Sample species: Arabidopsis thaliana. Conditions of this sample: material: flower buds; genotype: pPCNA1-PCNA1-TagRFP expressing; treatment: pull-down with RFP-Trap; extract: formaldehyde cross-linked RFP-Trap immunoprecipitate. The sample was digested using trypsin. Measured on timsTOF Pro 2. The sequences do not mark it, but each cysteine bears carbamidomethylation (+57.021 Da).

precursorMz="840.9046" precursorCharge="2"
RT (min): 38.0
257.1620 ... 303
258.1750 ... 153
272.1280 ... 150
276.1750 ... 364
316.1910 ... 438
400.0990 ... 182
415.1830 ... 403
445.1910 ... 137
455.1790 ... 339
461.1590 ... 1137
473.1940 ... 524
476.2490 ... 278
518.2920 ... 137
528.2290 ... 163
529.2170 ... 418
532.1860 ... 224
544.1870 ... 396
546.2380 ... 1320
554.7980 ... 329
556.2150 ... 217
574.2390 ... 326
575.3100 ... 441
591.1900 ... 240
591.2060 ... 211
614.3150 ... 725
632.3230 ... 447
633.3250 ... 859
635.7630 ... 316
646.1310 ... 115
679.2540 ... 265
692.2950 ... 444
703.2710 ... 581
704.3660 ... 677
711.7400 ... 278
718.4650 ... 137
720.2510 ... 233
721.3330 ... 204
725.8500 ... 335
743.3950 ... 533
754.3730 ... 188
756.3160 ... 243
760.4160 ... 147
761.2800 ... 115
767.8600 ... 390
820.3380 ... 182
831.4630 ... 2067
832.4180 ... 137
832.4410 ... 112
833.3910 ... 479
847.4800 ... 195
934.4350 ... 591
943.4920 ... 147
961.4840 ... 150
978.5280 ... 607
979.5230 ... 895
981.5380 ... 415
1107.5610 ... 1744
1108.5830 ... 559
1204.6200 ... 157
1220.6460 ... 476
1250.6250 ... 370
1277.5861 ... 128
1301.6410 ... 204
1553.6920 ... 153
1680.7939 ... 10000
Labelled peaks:
y(5) 632.3230
y(6) +K 760.4160
y(7) +A 831.4630
y(8) +F 978.5280
y(9) +E 1107.5610
y(10) +I 1220.6460
y(12)++ +DD 725.8500
b(4) 461.1590
b(5) +I 574.2390
b(6) +E 703.2710
b(11) 1277.5861
b(13)++ +EQ 767.8600
y(2)-H2O 257.1620
y(5)-H2O 614.3150
y(6)-NH3 743.3950
y(8)-NH3 961.4840
b(5)-H2O 556.2150
a(5) 546.2380
parent 1680.7939
int(EFAK) 476.2490
Proposed peptide: TEDDIEFAKDLEQK - firm
Modifications: none | Elemental formula: C72H113N17O29 | Theoretical neutral mass: 1679.7890 Da | Precursor mass error: +3.4 ppm | Backbone bonds with an ion: 9 of 13 | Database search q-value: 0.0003